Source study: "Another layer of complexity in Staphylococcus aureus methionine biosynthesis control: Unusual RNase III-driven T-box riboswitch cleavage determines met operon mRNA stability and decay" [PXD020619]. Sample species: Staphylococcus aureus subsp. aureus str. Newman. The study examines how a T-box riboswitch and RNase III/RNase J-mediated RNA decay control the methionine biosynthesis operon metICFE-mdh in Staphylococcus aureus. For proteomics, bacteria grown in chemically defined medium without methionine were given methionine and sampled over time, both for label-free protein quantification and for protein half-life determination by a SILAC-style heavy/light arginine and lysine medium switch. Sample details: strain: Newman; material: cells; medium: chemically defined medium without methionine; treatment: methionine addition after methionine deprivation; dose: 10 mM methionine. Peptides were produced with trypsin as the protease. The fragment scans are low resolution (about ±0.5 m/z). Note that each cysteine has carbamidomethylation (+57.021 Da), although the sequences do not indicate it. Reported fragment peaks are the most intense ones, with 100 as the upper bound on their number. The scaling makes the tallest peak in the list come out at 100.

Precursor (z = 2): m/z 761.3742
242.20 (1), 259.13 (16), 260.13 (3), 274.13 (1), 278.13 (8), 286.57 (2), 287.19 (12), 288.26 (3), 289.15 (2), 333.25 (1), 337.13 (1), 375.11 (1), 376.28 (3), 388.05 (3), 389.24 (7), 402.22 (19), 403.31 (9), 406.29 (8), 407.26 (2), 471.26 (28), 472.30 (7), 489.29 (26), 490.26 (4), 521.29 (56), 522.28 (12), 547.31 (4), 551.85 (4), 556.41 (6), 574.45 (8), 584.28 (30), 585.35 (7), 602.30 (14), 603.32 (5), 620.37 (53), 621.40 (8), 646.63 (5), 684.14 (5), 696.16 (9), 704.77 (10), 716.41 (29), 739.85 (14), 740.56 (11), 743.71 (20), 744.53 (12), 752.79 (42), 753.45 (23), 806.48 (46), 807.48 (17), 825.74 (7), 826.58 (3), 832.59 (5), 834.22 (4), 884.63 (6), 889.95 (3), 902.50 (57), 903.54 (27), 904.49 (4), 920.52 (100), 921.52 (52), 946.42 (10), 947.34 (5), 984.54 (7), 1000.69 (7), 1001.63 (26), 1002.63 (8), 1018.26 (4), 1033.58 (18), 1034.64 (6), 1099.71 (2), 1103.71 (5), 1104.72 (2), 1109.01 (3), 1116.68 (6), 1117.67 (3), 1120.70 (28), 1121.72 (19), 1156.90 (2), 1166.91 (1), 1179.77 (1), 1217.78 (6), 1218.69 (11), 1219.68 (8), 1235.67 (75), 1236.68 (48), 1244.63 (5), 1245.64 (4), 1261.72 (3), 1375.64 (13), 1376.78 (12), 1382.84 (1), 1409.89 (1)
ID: [Delta:H(2)C(2)]-IFDSLNWVDQMK, 85%
Mods: an acetaldehyde adduct on the N-terminus | Calculated monoisotopic mass: 1520.7334 Da | Explained intensity: 80% | Cleavages seen: 10 of 11 | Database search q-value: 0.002 | Source protein: Pyruvate carboxylase (pycA, A0A0H3JRU9) | Location: 646-657 | Neutral mass: 1520.734 Da | Residues whose order the peaks leave open: I1-F2
Interpreted peaks: y(2) = 278.13, y(3) = 406.29, y(4) = 521.29, y(5) = 620.37, y(6) = 806.48, y(7) = 920.52, y(8) = 1033.58, y(9) = 1120.70, y(10) = 1235.67, b(2) = 287.19, b(3) = 402.22, b(4) = 489.29, b(5) = 602.30, b(6) = 716.41, b(7) = 902.50, b(8) = 1001.63, b(9) = 1116.68, b(10) = 1244.63, b(11) = 1375.64, y(3)-NH3 = 389.24, y(10)-NH3 = 1218.69, b(4)-H2O = 471.26, b(5)-H2O = 584.28, b(7)-H2O = 884.63, b(8)-NH3 = 984.54, b(9)-NH3 = 1099.71, a(2) = 259.13, a(5) = 574.45, prec-H2O++ = 752.79, y(3) isotope = 407.26, b(4) isotope = 490.26, y(4) isotope = 522.28, y(5) isotope = 621.40, y(6) isotope = 807.48, b(7) isotope = 903.54, y(7) isotope = 921.52, b(8) isotope = 1002.63, y(8) isotope = 1034.64, b(9) isotope = 1117.67, y(9) isotope = 1121.72, y(10)-NH3 isotope = 1219.68, y(10) isotope = 1236.68, b(10) isotope = 1245.64, b(11) isotope = 1376.78